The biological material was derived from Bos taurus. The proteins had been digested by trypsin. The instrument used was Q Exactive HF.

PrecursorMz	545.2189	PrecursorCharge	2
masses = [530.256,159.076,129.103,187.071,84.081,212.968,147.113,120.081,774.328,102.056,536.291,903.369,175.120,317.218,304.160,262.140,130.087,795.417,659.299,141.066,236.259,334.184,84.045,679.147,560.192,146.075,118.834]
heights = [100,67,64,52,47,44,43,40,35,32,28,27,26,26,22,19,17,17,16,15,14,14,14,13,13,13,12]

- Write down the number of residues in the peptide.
  Residues: 9.

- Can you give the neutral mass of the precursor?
  That works out to 1088.423 Da: (m/z − 1.00728) × 2.

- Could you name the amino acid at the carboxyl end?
  Arginine (R).

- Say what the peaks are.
  84.045 = immonium E-H2O, 102.056 = immonium E, 159.076 = a2, 175.120 = y1, 187.071 = b2, 304.160 = y2, 530.256 = y4, 659.299 = y5, 774.328 = y6, 903.369 = y7

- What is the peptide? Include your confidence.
  GEEDEPEER
Reliability: firm
Runners-up: none in contention

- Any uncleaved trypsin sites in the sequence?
  No, none.

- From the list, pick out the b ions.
  b2.